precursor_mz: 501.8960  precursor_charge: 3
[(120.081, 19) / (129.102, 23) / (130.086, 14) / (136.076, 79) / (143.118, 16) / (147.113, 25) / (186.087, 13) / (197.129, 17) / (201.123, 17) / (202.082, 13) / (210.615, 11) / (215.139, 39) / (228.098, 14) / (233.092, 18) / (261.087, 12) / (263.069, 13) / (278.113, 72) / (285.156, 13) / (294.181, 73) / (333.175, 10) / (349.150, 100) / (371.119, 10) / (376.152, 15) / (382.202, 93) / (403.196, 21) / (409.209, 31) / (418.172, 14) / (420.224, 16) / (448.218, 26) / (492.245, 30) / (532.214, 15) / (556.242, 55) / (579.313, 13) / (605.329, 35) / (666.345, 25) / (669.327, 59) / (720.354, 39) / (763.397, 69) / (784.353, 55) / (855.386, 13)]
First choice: YNAVSNADLM[Oxidation]DFK (confidence 99%)
Modified residues: oxidation on M10
Calculated mass: 1502.6711 Da
Bonds covered: 10 of 12
Protein: Natriuretic peptides A (NPPA, P01160)
Position in protein: 29-41
Protein's organism: Homo sapiens
Precursor neutral mass: 1502.666 Da
Residues whose order the peaks leave open: Y1-N2, S5-N6
Assigned peaks: 120.081 -> imm F, 129.102 -> y1-18, 130.086 -> y1-17, 136.076 -> imm Y, 147.113 -> y1, 186.087 -> internal NA, 202.082 -> internal SN, 261.087 -> b2-17, 263.069 -> internal M[Oxidation]D, 278.113 -> b2, 285.156 -> internal NAV, 294.181 -> y2, 349.150 -> b3, 376.152 -> internal DLM[Oxidation], 409.209 -> y3, 420.224 -> a4, 448.218 -> b4, 492.245 -> y4-64, 556.242 -> y4, 605.329 -> y5-64, 669.327 -> y5, 720.354 -> y6-64, 784.353 -> y6, 855.386 -> y7

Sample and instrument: The sample was taken from Homo sapiens. The method of fragmentation was HCD.